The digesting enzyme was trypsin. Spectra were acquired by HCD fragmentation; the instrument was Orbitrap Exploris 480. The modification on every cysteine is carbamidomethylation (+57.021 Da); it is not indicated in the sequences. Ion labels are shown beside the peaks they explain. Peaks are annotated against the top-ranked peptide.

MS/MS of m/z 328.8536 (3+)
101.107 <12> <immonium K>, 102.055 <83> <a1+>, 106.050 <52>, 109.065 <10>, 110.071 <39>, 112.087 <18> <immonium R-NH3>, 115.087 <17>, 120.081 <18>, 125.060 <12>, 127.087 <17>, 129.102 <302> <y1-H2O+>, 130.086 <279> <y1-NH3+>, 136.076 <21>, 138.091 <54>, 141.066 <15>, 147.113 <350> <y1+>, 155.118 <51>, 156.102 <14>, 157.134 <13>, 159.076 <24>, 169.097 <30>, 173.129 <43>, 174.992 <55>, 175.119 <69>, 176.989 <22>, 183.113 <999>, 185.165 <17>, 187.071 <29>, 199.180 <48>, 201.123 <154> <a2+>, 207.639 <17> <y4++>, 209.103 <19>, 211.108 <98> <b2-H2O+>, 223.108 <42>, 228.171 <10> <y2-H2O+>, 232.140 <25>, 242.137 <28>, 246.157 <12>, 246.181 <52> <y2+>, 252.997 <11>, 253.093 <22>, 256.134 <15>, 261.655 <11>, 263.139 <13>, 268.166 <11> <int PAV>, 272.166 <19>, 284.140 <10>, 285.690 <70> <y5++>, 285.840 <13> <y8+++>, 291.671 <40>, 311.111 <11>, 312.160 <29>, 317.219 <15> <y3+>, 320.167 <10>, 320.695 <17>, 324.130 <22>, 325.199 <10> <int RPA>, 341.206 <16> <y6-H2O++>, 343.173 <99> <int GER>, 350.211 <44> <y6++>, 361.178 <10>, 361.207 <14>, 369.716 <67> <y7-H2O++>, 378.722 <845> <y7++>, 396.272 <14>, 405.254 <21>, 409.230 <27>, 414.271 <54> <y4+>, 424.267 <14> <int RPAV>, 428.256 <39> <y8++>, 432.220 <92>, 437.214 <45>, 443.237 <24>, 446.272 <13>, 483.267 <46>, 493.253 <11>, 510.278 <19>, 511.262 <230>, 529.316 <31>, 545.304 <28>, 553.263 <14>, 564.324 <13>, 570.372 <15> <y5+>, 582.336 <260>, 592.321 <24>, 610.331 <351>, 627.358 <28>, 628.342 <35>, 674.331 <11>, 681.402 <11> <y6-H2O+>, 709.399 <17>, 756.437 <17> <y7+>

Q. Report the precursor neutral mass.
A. It is 983.539 Da, since (m/z − 1.00728) × 3 gives that value.

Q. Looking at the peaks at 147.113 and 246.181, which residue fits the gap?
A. The spacing comes out at 99.068. That corresponds to valine (V), residue mass 99.068.

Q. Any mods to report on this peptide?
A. No, none.

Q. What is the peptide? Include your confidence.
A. EVGERPAVK
Confidence: secure
Close rivals: n/a